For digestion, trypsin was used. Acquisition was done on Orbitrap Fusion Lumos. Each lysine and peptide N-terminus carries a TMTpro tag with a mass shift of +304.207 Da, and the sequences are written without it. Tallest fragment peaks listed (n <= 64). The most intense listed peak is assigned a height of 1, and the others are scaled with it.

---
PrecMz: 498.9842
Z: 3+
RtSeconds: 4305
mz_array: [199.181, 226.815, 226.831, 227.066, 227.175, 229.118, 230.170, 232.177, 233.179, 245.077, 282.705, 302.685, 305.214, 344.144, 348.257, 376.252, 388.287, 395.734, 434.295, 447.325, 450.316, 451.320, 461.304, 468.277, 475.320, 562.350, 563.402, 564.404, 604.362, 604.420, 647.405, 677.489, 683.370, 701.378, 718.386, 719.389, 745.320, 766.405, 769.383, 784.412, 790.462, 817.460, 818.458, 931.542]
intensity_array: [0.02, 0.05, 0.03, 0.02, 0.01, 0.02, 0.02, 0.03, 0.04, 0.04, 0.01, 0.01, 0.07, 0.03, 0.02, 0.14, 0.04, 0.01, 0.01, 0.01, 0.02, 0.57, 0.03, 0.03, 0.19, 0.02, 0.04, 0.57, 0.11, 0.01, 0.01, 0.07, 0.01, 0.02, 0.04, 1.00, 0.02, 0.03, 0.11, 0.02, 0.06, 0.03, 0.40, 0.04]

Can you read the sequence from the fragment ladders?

Precursor: m/z 498.9842; charge: 3+; neutral mass: 1493.931 Da.

y series, reading in from the C-terminus, initial value water plus a proton (19.018):
y1 451.320: +432.302 = K(+304.21)
y2 564.404: +113.084 = L/I
y3 677.489: +113.085 = L/I
From the end of the y ladder to the whole peptide (MH+): 817.45 = a gap (residues unknown)

From the N-terminus, the b series, with one proton (1.007) as its origin:
b1 376.252: +375.245 = A with the terminal +304.21
b2 475.320: +99.068 = V
b3 604.362: +129.042 = perhaps E
b4 719.389: +115.027 = D
b5 818.458: +99.069 = V
b6 931.542: +113.084 = L/I
Gap from the last b ion to MH+ - H2O: 545.39 = a gap (could be K(+304.21) + L/I, in either order)

These singly charged ions give only part of the sequence: AV<gap 129.042>DVLLK. Each L may be isoleucine.

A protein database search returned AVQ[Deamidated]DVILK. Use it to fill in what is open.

Q[Deamidated] weighs 129.043, for the gap of 129.042.
Calculated mass 1493.931 Da; observed 1493.931 Da.

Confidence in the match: very strong, 99%
Assignments: 451.320 y1, 564.404 y2, 282.705 y2++, 677.489 y3, 376.252 b1, 475.320 b2, 604.362 b3, 719.389 b4, 818.458 b5, 931.542 b6, 434.295 y1-NH3, 701.378 b4-H2O, 348.257 a1, 447.325 a2, 790.462 a5, 199.181 int(IL-CO), 227.175 int(IL), 229.118 int(VQ[Deamidated]), 245.077 int(Q[Deamidated]D), 344.144 int(VQ[Deamidated]D), 305.214 tag ion